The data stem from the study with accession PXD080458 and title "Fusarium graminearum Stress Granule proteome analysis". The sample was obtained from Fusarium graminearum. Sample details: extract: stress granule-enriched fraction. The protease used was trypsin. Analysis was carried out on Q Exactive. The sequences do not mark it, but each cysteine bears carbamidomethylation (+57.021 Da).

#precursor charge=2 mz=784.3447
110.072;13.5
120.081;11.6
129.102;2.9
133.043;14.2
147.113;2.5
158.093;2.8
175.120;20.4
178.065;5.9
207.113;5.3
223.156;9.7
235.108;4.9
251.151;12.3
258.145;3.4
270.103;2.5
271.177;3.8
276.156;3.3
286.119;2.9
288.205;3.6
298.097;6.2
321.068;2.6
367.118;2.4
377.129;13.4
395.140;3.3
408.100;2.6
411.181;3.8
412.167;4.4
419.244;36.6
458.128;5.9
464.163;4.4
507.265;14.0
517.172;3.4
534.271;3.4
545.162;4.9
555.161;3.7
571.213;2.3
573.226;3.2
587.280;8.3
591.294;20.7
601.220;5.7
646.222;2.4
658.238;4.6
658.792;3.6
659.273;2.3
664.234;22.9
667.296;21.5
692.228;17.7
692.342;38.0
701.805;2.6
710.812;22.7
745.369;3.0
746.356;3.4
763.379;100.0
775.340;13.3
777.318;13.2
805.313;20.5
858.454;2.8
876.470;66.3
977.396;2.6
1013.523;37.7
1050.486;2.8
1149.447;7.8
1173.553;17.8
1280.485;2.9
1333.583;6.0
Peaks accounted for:
175.120,y1 +R
288.205,y2 +L
419.244,y3 +M
534.271,y4 +D
591.294,y5 +G
692.342,y6 +T
763.379,y7 +A
876.470,y8 +L
1013.523,y9 +H
507.265,y9^2
1173.553,y10 +C
587.280,y10^2
1333.583,y11 +C
667.296,y11^2
710.812,y12^2 +S
235.108,b2 +FS
395.140,b3 +C
692.228,b5 +CH
805.313,b6 +L
977.396,b8 +AT
1149.447,b10 +GD
1280.485,b11 +M
158.093,y1-17
271.177,y2-17
745.369,y7-18
746.356,y7-17
858.454,y8-18
701.805,y12-18^2
377.129,b3-18
207.113,a2
664.234,a5
777.318,a6
775.340,precursor-18^2
223.156,internal-HL-28
251.151,internal-HL
270.103,internal-CH-28
298.097,internal-CH
321.068,internal-CC
408.100,internal-SCC
411.181,internal-CHL
458.128,internal-CCH
545.162,internal-SCCH
571.213,internal-CCHL
110.072,imm(H)
120.081,imm(F)
133.043,imm(C(cam))
First choice: FSCCHLATGDMLR, 0.99
Mass error: +0.5 ppm
Matched intensity: 91%
Cleavages seen: 12 of 12
Protein match: Adenylate kinase (ADK1, A0A2H3H241)
Organism: Gibberella zeae
Precursor neutral mass: 1566.675 Da